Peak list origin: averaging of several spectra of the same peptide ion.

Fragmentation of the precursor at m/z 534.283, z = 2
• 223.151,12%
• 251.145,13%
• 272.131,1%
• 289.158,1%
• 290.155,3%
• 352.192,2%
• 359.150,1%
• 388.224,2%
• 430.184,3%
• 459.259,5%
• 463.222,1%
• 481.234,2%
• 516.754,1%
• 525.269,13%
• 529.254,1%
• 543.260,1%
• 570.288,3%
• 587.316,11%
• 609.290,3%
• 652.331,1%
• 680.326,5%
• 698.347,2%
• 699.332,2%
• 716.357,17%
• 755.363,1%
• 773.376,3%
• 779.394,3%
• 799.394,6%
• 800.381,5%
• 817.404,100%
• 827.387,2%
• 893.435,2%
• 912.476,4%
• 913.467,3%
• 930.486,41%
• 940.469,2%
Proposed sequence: HLTEQAVNR (high)
PTMs: none
Elemental formula: C44H74N16O15
Theoretical neutral mass: 1066.5520 Da
Backbone bonds with an ion: 8 of 8
Order taken from the database: none
Annotation: 289.16 = y2; 388.22 = y3; 459.26 = y4; 587.32 = y5; 716.36 = y6; 817.40 = y7; 930.49 = y8; 251.15 = b2; 352.19 = b3; 481.23 = b4; 609.29 = b5; 680.33 = b6; 779.39 = b7; 893.44 = b8; 272.13 = y2-NH3; 570.29 = y5-NH3; 698.35 = y6-H2O; 699.33 = y6-NH3; 799.39 = y7-H2O; 800.38 = y7-NH3; 912.48 = y8-H2O; 913.47 = y8-NH3; 463.22 = b4-H2O; 223.15 = a2; 652.33 = a6; 525.27 = precursor-H2O++; 359.15 = TEQ internal; 430.18 = TEQA internal

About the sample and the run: Origin (species): Zea mays. For these spectra the fragmentation method was CID.